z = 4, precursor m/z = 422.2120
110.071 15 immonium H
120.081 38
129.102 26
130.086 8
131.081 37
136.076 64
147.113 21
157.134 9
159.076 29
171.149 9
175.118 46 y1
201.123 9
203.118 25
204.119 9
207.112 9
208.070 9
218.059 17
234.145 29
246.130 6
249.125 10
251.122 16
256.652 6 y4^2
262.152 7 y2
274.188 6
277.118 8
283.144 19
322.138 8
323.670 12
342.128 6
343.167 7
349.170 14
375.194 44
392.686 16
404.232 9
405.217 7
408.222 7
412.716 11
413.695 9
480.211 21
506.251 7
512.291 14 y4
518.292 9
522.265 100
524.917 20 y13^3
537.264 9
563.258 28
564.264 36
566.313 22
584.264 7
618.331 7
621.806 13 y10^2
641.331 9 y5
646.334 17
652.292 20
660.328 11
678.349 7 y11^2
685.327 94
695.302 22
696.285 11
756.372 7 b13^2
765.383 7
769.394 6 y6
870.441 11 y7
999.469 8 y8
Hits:
#1 LGC[Carbamidomethyl]LDKETQEHLSR (prob. 90%)
Calculated mass: 1684.8203 Da | Precursor mass error: -0.8 ppm | Cleavages seen: 10 of 13 | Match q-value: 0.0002 | Protein match: Epiplakin 1 (EPPK1, A0A3Q1LMV9) | Protein's organism: Bos taurus | Residues the ladder does not order: G2-C3, D5-K6, H11-L12

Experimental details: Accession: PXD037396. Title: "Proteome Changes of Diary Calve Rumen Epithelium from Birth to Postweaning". Biological source: Bos taurus. The sample: strain: Holstein; material: rumen epithelium. For digestion, trypsin was used. The fragmentation method was HCD, and the measurements were made on Q Exactive HF.